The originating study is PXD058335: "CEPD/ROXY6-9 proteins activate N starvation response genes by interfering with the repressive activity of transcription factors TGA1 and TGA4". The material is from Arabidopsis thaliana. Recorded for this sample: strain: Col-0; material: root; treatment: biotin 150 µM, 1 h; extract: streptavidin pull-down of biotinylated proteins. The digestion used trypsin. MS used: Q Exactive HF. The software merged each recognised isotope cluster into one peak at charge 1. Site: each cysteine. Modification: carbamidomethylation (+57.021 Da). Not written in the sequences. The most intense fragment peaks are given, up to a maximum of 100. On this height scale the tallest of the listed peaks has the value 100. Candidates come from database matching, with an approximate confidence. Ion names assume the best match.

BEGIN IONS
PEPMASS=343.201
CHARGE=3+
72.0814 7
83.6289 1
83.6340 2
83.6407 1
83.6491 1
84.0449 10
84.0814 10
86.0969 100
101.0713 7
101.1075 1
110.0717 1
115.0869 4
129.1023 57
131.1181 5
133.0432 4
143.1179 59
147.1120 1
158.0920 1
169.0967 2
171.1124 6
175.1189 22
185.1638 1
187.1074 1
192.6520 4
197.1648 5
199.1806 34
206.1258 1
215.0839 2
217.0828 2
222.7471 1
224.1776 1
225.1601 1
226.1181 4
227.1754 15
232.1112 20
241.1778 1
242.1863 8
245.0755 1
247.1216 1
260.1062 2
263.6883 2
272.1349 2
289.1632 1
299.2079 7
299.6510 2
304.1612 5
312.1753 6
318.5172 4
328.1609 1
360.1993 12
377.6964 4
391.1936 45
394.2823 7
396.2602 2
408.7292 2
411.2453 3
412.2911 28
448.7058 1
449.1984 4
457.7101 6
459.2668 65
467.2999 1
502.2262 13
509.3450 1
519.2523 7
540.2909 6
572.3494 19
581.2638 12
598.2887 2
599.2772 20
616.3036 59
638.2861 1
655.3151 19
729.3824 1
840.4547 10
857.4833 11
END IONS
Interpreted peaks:
- 86.10: Imm-L/I
- 143.12: a2
- 616.30: y5
- 391.19: y3
- 412.29: b4
- 175.12: y1
- 599.28: y5-NH3
- 502.23: y4-NH3
- 857.48: y7
- 84.08: Imm-K-NH3
- 84.04: Imm-E-H2O
- 840.45: y7-NH3
- 242.19: internal-LK
- 519.25: y4
- 394.28: b4-H2O
- 299.21: b3
- 101.07: Imm-Q
- 171.11: b2
- 304.16: y2
- 226.12: internal-PQ
- 598.29: y5-H2O
- 217.08: internal-SE
- 299.65: y5-H2O^2
- 509.35: b5
- 158.09: y1-NH3
- 729.38: y6
- 101.11: Imm-K
- 467.30: internal-KIPQ
Candidate peptides:
  GLKIPQSER (firm, 99%)
Explained intensity: 56%; Backbone bonds with an ion: 7 of 8; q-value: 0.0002